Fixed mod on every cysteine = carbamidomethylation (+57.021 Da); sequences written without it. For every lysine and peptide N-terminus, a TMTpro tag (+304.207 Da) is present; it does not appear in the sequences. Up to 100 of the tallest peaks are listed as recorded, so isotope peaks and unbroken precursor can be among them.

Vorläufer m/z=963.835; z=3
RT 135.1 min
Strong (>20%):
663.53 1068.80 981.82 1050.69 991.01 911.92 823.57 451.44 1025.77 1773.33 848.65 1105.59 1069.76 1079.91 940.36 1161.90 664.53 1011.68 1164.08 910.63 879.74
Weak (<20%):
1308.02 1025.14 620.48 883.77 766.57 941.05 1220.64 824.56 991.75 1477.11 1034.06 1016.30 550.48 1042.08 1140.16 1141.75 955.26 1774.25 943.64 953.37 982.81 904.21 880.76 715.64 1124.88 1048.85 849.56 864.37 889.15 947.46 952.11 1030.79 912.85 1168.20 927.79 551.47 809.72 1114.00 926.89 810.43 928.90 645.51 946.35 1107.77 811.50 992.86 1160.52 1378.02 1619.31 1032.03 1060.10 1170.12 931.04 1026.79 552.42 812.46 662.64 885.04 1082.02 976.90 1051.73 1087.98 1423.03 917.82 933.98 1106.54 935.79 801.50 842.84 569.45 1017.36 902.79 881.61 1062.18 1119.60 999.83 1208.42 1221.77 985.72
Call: VFEEATSPGPDLAFLTSCPDK
Confidence: very strong, 99%
Modifications: only the fixed ones | Elemental formula: C117[13C]14H203N25[15N]4O41S | From protein: Protein FAM117A (FAM117A, Q9C073) | Location: 349-369 | Organism: Homo sapiens | Order not shown by the fragments: V1-F2, E3-T6, P8-F14, P19-D20
Identified fragments:
mz,ion
451.44,y(1)
645.51,y(3)-18
663.53,y(3)
664.53,y(3) isotope
823.57,y(4)
824.56,y(4) isotope
883.77,b(14)^2+
902.79,y(14)-18^2+
910.63,y(5)
911.92,y(14)^2+
931.04,b(15)-18^2+
940.36,b(15)^2+
955.26,y(15)^2+
981.82,b(16)-18^2+ or b(6)
991.01,b(16)^2+
1011.68,y(6)
1025.14,b(17)-18^2+
1034.06,b(17)^2+
1050.69,b(7)-18
1051.73,b(7)-18 isotope
1068.80,b(7)
1069.76,b(7) isotope
1124.88,y(7)
1170.12,y(19)^2+

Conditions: Sample organism: Homo sapiens. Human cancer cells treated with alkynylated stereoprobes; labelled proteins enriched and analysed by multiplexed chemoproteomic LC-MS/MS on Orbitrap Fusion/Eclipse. Conditions of this sample: strain: Ramos; material: cells. The peptides come from proteins digested with trypsin. Fragmentation type: CID. Low-resolution MS/MS; allow 0.5 m/z on fragment masses.